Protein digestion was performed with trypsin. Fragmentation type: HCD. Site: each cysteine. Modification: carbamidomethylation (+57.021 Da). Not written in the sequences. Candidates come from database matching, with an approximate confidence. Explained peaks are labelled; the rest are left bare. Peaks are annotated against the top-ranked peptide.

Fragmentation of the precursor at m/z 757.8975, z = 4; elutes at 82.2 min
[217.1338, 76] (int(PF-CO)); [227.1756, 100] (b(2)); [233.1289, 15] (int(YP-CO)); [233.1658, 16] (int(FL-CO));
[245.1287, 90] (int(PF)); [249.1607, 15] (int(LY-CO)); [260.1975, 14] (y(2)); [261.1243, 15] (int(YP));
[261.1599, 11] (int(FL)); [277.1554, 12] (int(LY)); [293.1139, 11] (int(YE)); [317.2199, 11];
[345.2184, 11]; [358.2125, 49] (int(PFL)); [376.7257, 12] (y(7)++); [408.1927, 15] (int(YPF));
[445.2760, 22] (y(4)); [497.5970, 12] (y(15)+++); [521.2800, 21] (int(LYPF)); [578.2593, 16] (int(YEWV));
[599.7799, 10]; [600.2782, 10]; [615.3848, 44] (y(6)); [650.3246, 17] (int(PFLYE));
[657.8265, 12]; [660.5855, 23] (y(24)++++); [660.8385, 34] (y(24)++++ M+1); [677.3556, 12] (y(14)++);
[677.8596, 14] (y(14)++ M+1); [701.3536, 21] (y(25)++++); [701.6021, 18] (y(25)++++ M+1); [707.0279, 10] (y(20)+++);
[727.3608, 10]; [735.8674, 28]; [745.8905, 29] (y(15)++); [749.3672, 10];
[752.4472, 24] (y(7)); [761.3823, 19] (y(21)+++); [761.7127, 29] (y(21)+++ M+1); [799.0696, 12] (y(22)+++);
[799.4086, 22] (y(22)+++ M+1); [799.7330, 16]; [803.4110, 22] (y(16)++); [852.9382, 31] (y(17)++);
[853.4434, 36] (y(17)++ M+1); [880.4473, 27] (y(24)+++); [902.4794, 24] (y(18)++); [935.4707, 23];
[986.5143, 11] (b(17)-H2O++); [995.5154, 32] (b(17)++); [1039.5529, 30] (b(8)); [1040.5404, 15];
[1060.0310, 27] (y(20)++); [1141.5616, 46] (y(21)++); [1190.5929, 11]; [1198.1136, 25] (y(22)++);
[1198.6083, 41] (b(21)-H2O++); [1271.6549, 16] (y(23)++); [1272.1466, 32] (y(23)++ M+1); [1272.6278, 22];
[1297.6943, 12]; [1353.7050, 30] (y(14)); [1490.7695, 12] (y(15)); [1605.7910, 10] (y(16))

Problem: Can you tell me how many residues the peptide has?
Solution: Peptide length = 27 residues.

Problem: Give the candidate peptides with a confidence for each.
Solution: LLYPFLYEWVVDHGGSISAEHGIGQLK 99%